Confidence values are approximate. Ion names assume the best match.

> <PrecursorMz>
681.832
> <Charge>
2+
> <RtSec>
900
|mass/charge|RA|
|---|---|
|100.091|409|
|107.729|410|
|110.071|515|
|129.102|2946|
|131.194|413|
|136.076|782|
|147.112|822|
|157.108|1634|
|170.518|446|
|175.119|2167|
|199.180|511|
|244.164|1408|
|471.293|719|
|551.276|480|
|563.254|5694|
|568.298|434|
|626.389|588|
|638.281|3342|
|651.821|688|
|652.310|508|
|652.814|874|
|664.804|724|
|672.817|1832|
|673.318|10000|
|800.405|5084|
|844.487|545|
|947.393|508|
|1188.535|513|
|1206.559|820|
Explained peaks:
175.119 y1 +R
800.405 y7
1206.559 y10 +QYD
563.254 b4
1188.535 b10
157.108 y1-18
672.817 prec-18^2
673.318 prec-17^2
136.076 imm(Y)
ID: RQYDGYYKGGR
Estimated confidence: 0.90
Theoretical neutral mass: 1361.6476 Da
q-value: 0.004
Order not shown by the fragments: Q2-D4, G5-G10

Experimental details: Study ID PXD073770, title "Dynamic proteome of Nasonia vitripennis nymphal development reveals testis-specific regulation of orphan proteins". The sample originates from Nasonia vitripennis. Digest: trypsin. Mass spectrometer: Q Exactive HF.